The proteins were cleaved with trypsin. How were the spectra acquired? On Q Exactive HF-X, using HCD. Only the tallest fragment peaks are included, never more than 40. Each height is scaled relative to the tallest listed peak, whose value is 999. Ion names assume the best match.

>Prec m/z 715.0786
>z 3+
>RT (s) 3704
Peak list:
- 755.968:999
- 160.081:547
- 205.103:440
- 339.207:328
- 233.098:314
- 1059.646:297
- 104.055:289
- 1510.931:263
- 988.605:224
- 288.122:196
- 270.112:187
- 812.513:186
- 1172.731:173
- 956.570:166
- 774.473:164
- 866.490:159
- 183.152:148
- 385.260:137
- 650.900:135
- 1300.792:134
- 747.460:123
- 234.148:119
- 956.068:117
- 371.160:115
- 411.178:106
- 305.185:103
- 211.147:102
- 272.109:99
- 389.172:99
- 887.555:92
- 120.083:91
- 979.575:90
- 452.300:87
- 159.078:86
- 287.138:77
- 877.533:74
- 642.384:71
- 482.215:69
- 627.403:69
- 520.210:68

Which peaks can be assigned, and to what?
755.968: y13 2+, 205.103: a2, 339.207: int PIQ, 233.098: b2, 1059.646: y9, 104.055: imm. M, 1510.931: y13, 988.605: y8, 288.122: int GTE, 270.112: int GTE-H2O, 812.513: y14 2+, 1172.731: y10, 956.570: y17 2+ isotope, 774.473: y6, 183.152: int IP-CO, 385.260: y3, 650.900: y11 2+, 1300.792: y11, 747.460: y13-NH3 2+, 956.068: y17 2+, 211.147: int IP, 272.109: b3-H2O, 389.172: int TGTE, 887.555: y7, 120.083: imm. F, 159.078: int TG, 642.384: y11-NH3 2+, 627.403: y5, 520.210: b5

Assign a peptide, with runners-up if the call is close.
MTGTEIPIQIATLFNKPIR - almost certain, 99%

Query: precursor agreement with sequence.
Taking 715.0696 as the calculated m/z, the error equals +12.5 ppm.

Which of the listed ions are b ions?
b2 and b5.

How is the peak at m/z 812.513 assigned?
The peak at m/z 812.513 belongs to y14 2+, i.e. the last 14 residues (IPIQIATLFNKPIR), charge 2+.

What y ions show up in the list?
y3, y5, y6, y7, y8, y9, y10, y11, y13, y14 and y17.